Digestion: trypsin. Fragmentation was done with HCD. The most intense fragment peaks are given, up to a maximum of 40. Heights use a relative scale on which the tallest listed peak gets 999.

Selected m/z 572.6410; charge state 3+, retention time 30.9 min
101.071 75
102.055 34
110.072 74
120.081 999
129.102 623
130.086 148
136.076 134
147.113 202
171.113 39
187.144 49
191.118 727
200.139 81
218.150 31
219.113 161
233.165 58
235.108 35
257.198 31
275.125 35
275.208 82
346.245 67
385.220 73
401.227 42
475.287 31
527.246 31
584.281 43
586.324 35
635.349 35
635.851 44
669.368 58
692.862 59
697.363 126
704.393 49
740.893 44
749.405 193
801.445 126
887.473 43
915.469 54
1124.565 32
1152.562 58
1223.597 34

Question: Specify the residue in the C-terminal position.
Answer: K (lysine).

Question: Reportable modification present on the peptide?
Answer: No, none to report.

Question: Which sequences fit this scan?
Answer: AFLDRPSQPTQEAKK - firm, 99%

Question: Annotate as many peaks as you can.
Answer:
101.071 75 immonium Q
102.055 34 immonium E
110.072 74 ?
120.081 999 immonium F
129.102 623 y1-H2O+
130.086 148 y1-NH3+
136.076 134 ?
147.113 202 y1+
171.113 39 ?
187.144 49 ?
191.118 727 a2+
200.139 81 int(AK)
218.150 31 ?
219.113 161 b2+
233.165 58 ?
235.108 35 ?
257.198 31 y2-H2O+
275.125 35 ?
275.208 82 y2+
346.245 67 y3+
385.220 73 int(LDR)
401.227 42 y7++
475.287 31 y4+
527.246 31 int(PTQEA)
584.281 43 ?
586.324 35 y5-NH3+
635.349 35 y11++
635.851 44 y11++ isotope
669.368 58 ?
692.862 59 y12++
697.363 126 ?
704.393 49 y6+
740.893 44 y13-NH3++
749.405 193 y13++
801.445 126 y7+
887.473 43 a8+
915.469 54 b8+
1124.565 32 ?
1152.562 58 ?
1223.597 34 ?

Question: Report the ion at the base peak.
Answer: m/z 120.081 corresponds to immonium F, i.e. the immonium ion of phenylalanine.

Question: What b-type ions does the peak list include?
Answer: b2 and b8.

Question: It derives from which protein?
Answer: Thioredoxin-interacting protein (Txnip, Q8BG60), residues 128 to 142.

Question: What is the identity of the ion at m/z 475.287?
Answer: m/z 475.287 represents y4+, namely the last 4 residues (EAKK), charge 1+.